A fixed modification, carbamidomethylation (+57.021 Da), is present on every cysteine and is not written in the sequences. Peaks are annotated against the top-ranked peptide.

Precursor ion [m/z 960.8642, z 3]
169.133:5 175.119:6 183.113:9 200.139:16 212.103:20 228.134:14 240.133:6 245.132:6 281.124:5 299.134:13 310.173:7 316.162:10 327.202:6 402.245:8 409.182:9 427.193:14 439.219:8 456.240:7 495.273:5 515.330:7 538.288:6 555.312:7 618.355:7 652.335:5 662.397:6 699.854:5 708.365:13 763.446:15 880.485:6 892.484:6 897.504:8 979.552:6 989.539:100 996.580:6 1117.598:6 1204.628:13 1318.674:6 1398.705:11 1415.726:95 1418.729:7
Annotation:
175.119,y1
402.245,y3
515.330,y4
662.397,y5
763.446,y6
892.484,y7
989.539,y8
495.273,y8++
1117.598,y9
1204.628,y10
1318.674,y11
1415.726,y12
708.365,y12++
228.134,b2
327.202,b3
456.240,b4
555.312,b5
897.504,b8
1398.705,y12-NH3
699.854,y12-NH3++
310.173,b3-NH3
439.219,b4-NH3
538.288,b5-NH3
652.335,b6-H2O
979.552,b9-NH3
618.355,b12-H2O++
200.139,a2
212.103,internal PN
281.124,internal PNS-H2O
299.134,internal PNS
427.193,internal PNSQ
Top candidate: QVVEVDKVVLGSLVPNSQPETFINIR
Chance of being right: 0.99
Competing matches: n/a
Modified residues: none; Chemical formula: C129H214N34O40; Theoretical neutral mass: 2879.5757 Da; Mass error: -1.7 ppm; Bonds covered: 16 of 25; From protein: Venom factor isoform X1 (LOC106592053, A0ABM3DZ83); Location: 1060-1085; Protein's organism: Salmo salar; Precursor neutral mass: 2879.571 Da

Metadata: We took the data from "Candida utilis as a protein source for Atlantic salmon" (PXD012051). The origin of the sample is Salmo salar. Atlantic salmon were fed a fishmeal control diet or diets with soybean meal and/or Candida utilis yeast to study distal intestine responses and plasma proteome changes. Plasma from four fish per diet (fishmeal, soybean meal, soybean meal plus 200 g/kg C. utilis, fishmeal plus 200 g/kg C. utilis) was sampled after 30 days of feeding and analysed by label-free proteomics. Recorded for this sample: material: blood plasma. Enzyme: trypsin. Spectrometer: Q Exactive.